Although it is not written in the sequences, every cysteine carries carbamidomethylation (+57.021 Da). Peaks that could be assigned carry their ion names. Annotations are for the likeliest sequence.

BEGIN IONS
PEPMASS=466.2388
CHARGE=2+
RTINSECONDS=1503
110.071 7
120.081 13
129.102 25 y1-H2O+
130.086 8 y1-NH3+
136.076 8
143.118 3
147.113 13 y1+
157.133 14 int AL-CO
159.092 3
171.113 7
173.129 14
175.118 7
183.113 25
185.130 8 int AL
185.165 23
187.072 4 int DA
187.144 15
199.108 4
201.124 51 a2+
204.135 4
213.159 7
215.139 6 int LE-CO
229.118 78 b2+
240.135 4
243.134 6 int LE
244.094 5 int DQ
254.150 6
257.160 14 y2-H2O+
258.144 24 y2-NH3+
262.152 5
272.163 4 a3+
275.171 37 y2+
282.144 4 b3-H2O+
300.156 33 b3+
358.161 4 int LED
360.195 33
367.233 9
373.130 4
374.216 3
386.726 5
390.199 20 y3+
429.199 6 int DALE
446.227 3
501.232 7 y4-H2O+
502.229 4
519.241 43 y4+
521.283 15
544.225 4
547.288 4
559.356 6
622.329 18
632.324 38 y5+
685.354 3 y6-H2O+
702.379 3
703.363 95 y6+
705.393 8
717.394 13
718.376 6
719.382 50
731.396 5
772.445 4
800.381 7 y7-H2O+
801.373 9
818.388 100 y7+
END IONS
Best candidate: LDALEDQK
Conf.: 0.99
Formula: C39H66N10O16 | Precursor error: -3.0 ppm | Share of listed intensity explained: 64% | Cleavages seen: 7 of 7 | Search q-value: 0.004 | Termini: one end was not made by the enzyme

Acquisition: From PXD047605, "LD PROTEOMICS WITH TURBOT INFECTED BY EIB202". Taxon: Scophthalmus maximus. Experimental condition: material: liver lipid droplets; time: 48 hours post-injection; treatment: PBS injection (control). Enzymatic digestion was performed using trypsin. Tandem mass spectra were obtained on Q Exactive HF by means of HCD fragmentation.